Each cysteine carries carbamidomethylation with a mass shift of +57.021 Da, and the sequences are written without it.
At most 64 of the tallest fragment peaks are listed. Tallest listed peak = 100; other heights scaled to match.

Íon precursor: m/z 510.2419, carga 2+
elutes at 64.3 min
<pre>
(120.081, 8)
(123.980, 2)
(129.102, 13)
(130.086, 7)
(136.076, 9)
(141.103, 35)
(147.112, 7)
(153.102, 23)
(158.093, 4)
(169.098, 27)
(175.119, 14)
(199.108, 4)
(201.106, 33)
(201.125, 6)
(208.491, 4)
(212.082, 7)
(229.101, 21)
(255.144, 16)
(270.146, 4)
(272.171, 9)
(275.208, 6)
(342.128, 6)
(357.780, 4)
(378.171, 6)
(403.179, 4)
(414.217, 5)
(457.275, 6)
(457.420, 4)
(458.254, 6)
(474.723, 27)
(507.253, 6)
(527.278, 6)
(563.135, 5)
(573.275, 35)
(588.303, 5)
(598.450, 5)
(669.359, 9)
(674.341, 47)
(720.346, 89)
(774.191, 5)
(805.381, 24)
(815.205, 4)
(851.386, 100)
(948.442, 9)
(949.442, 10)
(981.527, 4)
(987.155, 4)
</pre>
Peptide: APMFS(fo)WPR 0.90
Modified residues: formylation on S5 | Formula: C48H66N12O11S | Precursor mass error: -0.2 ppm | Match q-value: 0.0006 | Organism: Mus musculus | Measured neutral mass: 1018.469 Da
Peak assignments: 120.08 -> immonium F, 141.10 -> a2, 158.09 -> y1-NH3, 169.10 -> b2, 175.12 -> y1, 201.11 -> PM-CO internal, 229.10 -> PM internal, 255.14 -> y2-NH3, 272.17 -> y2, 458.25 -> y3, 474.72 -> y7²⁺, 573.28 -> y4, 720.35 -> y5, 851.39 -> y6, 948.44 -> y7, 949.44 -> y7 13C

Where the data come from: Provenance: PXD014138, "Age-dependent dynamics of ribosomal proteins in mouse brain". The sample under study is from Mus musculus. Conditions of this sample: strain: CD-1 IGS. Digestion: trypsin. Mass spectrometer: Orbitrap Fusion.